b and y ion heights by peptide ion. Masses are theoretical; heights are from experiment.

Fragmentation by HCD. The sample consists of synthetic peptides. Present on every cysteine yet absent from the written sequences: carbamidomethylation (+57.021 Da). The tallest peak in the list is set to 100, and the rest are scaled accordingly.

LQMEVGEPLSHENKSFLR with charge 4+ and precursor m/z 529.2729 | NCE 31
175.119 8% y1 | 218.139 1% y3++ | 242.150 24% b2 |
288.203 7% y2 | 373.190 4% b3 | 382.724 34% y6++ |
435.271 2% y3 | 443.242 34% y11+++ | 486.256 3% y12+++ |
502.233 6% b4 | 505.263 4% y13+++ | 515.775 10% y8++ |
522.303 8% y4 | 538.286 3% y14+++ | 559.291 25% y9++ |
601.301 3% b5 | 615.833 14% y10++ | 624.981 2% y16+++ |
658.323 5% b6 | 664.359 84% y11++ | 667.667 4% y17+++ |
728.881 5% y12++ | 757.392 34% y13++ | 764.441 100% y6 |
806.926 15% y14++ | 871.447 5% y15++ | 893.484 3% y7

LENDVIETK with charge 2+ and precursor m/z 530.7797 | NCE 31
147.113 22% y1 | 243.134 53% b2 | 248.160 23% y2 |
357.177 6% b3 | 377.203 16% y3 | 472.204 5% b4 |
490.287 26% y4 | 571.272 7% b5 | 589.356 14% y5 |
704.383 16% y6 | 818.425 100% y7 | 947.468 31% y8

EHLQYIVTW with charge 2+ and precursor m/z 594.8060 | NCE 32
205.097 84% y1 | 267.109 23% b2 | 306.145 100% y2 |
336.161 1% b5++ | 380.193 27% b3 | 392.703 2% b6++ |
405.213 14% y3 | 442.237 1% b7++ | 492.761 2% b8++ |
508.251 30% b4 | 518.297 3% y4 | 671.315 60% b5 |
784.399 44% b6 | 883.467 17% b7 | 984.515 4% b8

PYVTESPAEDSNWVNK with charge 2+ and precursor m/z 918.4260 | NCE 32
147.113 4% y1 | 261.123 100% b2 | 261.156 21% y2 |
360.192 27% b3 | 461.239 8% b4 | 546.303 10% y4 |
580.273 5% y10++ | 590.282 7% b5 | 623.789 1% y11++ |
660.346 5% y5 | 677.314 8% b6 | 747.378 15% y6 |
774.367 1% b7 | 845.404 2% b8 | 862.405 8% y7 |
974.447 2% b9 | 991.448 6% y8 | 1062.485 5% y9 |
1089.474 2% b10 | 1159.538 52% y10 | 1246.570 29% y11 |
1290.548 3% b12 | 1375.612 10% y12 | 1476.660 24% y13 |
1575.696 11% b14 | 1575.729 11% y14 | 1738.792 2% y15

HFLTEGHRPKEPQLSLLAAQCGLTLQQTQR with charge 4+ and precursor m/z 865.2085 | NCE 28
175.119 31% y1 | 285.135 18% b2 | 404.225 35% y3 |
532.284 59% y4 | 602.809 23% y10++ | 624.336 30% b16+++ |
660.342 84% y5 | 662.030 39% b17+++ | 666.838 19% y11++ |
666.844 19% b11++ | 685.709 58% b18+++ | 709.388 42% b19+++ |
752.075 83% b20+++ | 773.426 52% y6 | 779.400 17% b13++ |
794.417 54% y14++ | 805.418 44% b21+++ | 824.425 52% b22+++ |
862.120 38% b23+++ | 874.474 100% y7 | 936.000 24% b16++ |
992.542 36% b17++ | 1028.060 41% b18++ | 1044.580 47% y9 |
1063.573 61% y19++ | 1063.579 61% b19++ | 1128.094 45% y20++ |
1204.610 52% y10 | 1318.719 42% y23++

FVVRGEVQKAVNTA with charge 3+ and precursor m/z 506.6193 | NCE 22
191.103 30% y2 | 247.144 30% b2 | 305.146 4% y3 |
344.692 3% b6++ | 394.227 5% b7++ | 458.256 9% b8++ |
480.261 7% y9++ | 557.822 7% b10++ | 586.823 5% y11++ |
603.346 6% y6 | 607.356 26% b11++ | 636.357 100% y12++ |
664.378 64% b12++ | 685.891 14% y13++ | 688.378 12% b6 |
714.902 58% b13++ | 731.405 6% y7 | 787.446 9% b7 |
915.505 10% b8

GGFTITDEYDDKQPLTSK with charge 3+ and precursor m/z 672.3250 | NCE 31
115.050 3% b2 | 147.113 8% y1 | 234.145 23% y2 |
262.119 19% b3 | 335.193 25% y3 | 363.166 25% b4 |
401.245 6% y7++ | 458.759 6% y8++ | 476.250 3% b5 |
516.272 3% y9++ | 545.329 54% y5 | 597.804 12% y10++ |
662.325 18% y11++ | 673.388 22% y6 | 719.838 21% y12++ |
770.362 100% y13++ | 801.483 10% y7 | 826.904 44% y14++ |
877.428 35% y15++ | 916.510 9% y8 | 950.962 2% y16++ |
1031.537 13% y9 | 1194.600 10% y10 | 1323.643 2% y11 |
1438.670 2% y12 | 1539.717 2% y13

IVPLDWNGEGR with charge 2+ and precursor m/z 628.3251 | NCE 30
175.119 2% y1 | 213.160 8% b2 | 232.140 4% y2 |
310.213 1% b3 | 359.667 1% y6++ | 361.183 1% y3 |
418.204 6% y4 | 473.723 1% y8++ | 522.249 100% y9++ |
532.247 8% y5 | 571.783 2% y10++ | 718.327 15% y6 |
833.354 37% y7 | 946.438 14% y8 | 1043.490 37% y9 |
1142.559 1% y10

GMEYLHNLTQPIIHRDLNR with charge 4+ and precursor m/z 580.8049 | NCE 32
175.119 8% y1 | 189.069 15% b2 | 318.112 6% b3 |
337.191 1% y5++ | 378.556 8% y9+++ | 402.246 11% y3 |
405.720 2% y6++ | 462.262 8% y7++ | 479.726 1% b8++ |
517.273 2% y4 | 518.804 7% y8++ | 530.250 1% b9++ |
567.331 100% y9++ | 576.320 32% y14+++ | 594.279 1% b10++ |
614.015 7% y15+++ | 631.360 18% y10++ | 668.369 11% y16+++ |
673.374 2% y5 | 681.884 29% y11++ | 711.383 39% y17+++ |
731.318 1% b6 | 738.426 17% y12++ | 755.064 2% y18+++ |
795.447 42% y13++ | 824.419 2% b14++ | 845.361 4% b7 |
863.977 14% y14++ | 920.519 3% y15++ | 958.445 3% b8 |
1059.493 1% b9